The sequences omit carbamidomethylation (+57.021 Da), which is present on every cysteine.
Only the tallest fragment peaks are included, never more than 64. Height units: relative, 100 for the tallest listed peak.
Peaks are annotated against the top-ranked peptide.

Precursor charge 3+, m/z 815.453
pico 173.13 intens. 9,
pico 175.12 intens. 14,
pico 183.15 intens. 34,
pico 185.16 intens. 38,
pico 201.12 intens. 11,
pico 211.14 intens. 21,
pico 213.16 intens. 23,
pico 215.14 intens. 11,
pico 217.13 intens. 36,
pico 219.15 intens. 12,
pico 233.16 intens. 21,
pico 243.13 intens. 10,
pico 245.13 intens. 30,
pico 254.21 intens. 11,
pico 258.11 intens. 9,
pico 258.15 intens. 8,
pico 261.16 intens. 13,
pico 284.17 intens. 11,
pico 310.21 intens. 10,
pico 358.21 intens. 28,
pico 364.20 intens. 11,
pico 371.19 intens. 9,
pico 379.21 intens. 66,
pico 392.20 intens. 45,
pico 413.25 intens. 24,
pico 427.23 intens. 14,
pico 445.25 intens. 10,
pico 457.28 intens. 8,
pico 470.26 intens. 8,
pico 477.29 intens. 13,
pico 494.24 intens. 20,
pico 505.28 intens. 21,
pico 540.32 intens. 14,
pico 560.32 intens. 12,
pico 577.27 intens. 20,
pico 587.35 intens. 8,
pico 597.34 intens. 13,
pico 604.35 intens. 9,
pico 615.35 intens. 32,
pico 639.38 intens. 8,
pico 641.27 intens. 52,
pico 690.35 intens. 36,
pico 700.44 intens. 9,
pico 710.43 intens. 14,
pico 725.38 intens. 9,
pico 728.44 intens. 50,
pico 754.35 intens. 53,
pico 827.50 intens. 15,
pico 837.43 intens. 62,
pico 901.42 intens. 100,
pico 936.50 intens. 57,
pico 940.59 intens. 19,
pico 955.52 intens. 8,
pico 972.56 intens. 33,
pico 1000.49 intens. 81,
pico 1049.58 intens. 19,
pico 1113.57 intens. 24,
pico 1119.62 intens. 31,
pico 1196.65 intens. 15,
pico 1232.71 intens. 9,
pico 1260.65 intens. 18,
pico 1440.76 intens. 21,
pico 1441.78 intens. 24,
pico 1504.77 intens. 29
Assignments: {"175.12": "y1", "379.21": "y3", "494.24": "y4", "641.27": "y5", "754.35": "y6", "901.42": "y7", "1000.49": "y8", "1113.57": "y9", "1260.65": "y10", "1504.77": "y12", "213.16": "b2", "310.21": "b3", "827.50": "b8", "940.59": "b9", "577.27": "y5-CH4SO", "690.35": "y6-CH4SO", "837.43": "y7-CH4SO", "936.50": "y8-CH4SO", "1049.58": "y9-CH4SO", "1196.65": "y10-CH4SO", "1440.76": "y12-CH4SO", "639.38": "b6-H2O", "185.16": "a2", "258.15": "int(SIG)", "358.21": "int(PIF)", "392.20": "int(PFF)", "445.25": "int(PIFS)", "505.28": "int(IPFF)", "604.35": "int(PFFIV)", "615.35": "int(PIFSIG)"}
Candidate: VLPIFSIGIPFFIVFLM[+15.9949]DGFR
Probability: 50%
Other possibilities: VLPLFSIGIPFFIVFLM[+15.9949]DGFR (50%)
Leucine and isoleucine cannot be told apart here.
Neutral mass: 2443.337 Da

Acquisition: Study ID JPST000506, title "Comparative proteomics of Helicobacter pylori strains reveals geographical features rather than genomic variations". Sample details: organism: Helicobacter pylori. The protease here was trypsin.